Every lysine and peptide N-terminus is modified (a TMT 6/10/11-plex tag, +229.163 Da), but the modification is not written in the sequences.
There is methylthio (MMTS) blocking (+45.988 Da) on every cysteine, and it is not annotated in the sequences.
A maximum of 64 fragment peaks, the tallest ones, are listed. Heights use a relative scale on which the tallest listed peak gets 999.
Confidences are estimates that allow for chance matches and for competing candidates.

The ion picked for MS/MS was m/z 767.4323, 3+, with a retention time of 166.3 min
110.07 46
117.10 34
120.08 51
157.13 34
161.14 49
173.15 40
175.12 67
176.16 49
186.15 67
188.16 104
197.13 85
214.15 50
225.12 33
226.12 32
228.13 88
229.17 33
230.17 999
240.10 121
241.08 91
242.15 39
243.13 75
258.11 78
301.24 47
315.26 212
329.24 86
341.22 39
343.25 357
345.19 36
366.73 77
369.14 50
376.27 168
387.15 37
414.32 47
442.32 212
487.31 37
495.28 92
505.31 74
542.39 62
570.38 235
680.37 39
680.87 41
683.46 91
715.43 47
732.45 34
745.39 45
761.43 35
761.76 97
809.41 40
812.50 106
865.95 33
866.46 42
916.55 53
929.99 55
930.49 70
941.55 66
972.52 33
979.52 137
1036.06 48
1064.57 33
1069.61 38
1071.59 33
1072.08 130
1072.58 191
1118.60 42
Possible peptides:
1. IVQLEEQIEQEAREK: very strong
PTMs: only the fixed ones | Chemical formula: C94[13C]8H172N24[15N]2O33 | Calculated monoisotopic mass: 2299.2789 Da | Precursor mass error: -1.7 ppm | Cleavages seen: 12 of 14 | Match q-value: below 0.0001 | Protein match: Myosin-11 (Fragments) (Myh11, Q63862) | Residues: 1178-1192 | Protein's organism: Rattus norvegicus | Residues whose order the peaks leave open: Q10-E11, A12-R13
Fragment matches:
230.17: intact tag
343.25: b1+
570.38: b3+
315.26: a1+
442.32: b2+
376.27: y1+
979.52: y14++
240.10: internal-EQ-H2O
812.50: b5+
761.76: p-NH3+++
495.28: y6++
683.46: b4+
228.13: internal-VQ
258.11: internal-EQ
366.73: y4++
243.13: internal-LE
505.31: y2+
930.49: y13++ isotope
941.55: b6+
542.39: a3+
929.99: y13++
214.15: internal-QL-CO
369.14: internal-EEQ-H2O
715.43: y4-NH3+
414.32: a2+
866.46: y12++ isotope
1118.60: y7+
680.87: y9++ isotope
809.41: y11++
680.37: y9++
341.22: internal-VQL
242.15: internal-QL
1069.61: b7+
387.15: internal-EEQ
487.31: y2-H2O+
761.43: p-H2O+++
732.45: y4+
225.12: internal-LE-H2O
865.95: y12++
972.52: y6-NH3+

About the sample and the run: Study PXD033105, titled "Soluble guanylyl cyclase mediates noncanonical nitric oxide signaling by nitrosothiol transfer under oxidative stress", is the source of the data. Species listed for the study: Mus musculus and Rattus norvegicus. Proteins were subjected to digestion with trypsin. MS/MS acquired on Q Exactive HF.